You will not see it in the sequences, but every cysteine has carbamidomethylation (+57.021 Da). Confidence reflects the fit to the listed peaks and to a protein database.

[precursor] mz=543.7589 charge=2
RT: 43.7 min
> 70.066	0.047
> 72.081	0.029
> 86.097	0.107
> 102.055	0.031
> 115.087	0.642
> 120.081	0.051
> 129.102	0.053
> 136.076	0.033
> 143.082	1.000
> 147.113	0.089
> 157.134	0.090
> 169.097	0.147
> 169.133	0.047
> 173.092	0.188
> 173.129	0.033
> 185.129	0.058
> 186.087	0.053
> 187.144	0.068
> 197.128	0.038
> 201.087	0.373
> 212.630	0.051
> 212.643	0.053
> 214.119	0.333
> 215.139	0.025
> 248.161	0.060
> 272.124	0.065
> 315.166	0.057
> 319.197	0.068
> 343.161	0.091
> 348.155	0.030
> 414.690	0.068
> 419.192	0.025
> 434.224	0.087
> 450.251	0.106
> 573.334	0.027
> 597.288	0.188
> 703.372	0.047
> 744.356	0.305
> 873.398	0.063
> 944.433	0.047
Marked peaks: 147.113 = y1 +K | 248.161 = y2 +T | 319.197 = y3 +A | 434.224 = y4 +D | 597.288 = y5 +Y | 744.356 = y6 +F | 873.398 = y7 +E | 944.433 = y8 +A | 143.082 = b2 +AA | 214.119 = b3 +A | 343.161 = b4 +E | 129.102 = y1-H2O | 115.087 = a2 | 315.166 = a4 | 173.092 = AT internal | 201.087 = AE internal | 272.124 = AAE internal | 348.155 = AEF internal | 419.192 = AAEF internal | 102.055 = Imm-E | 120.081 = Imm-F | 136.076 = Imm-Y
Interpretation: AAAEFYDATK (prob. 0.99)
Chemical formula: C49H71N11O17 | Mass error: +0.3 ppm | Bond coverage: 8 of 9 | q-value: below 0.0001

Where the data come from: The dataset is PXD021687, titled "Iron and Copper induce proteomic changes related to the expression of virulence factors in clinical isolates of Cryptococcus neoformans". In terms of species, the sample is from Cryptococcus neoformans VNI. The study asks how combined iron and copper exposure changes the cytoplasmic proteome of two clinical isolates of Cryptococcus neoformans var. grubii VNI with high and low pathogenicity. Each isolate was grown in minimal medium with or without 50 µM iron plus 500 µM copper, in four biological replicates, and the conditions were compared by label-free quantitative proteomics. Sample details: strain: clinical isolate 2807 (VNI); material: cytoplasmic protein extract of yeast cells; medium: minimal medium. Enzymatic digestion was performed using trypsin. Instrument: Q Exactive HF.